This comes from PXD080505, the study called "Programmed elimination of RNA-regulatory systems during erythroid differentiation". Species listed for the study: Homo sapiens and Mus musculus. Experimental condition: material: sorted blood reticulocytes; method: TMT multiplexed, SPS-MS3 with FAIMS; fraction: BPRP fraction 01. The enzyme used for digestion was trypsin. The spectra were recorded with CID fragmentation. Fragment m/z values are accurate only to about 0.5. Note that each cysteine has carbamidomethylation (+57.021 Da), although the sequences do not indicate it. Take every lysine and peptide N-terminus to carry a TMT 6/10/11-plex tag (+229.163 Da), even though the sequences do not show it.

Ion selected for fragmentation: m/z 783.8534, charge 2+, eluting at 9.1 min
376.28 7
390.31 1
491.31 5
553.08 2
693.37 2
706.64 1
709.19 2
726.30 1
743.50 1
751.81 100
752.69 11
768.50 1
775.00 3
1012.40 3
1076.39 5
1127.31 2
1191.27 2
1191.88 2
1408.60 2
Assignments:
- y1, 376.28
- y2, 491.31
- precursor-H2O++, 775.00
- b6, 1076.39
Assignment: CYCM(+15.99)TDDK, 0.90
Modified residues: oxidation on M4
Mass error: -0.5 ppm
Share of listed intensity explained: 12%
Bond coverage: 2 of 7
Observed mass: 1565.692 Da
Order taken from the database: C1-D6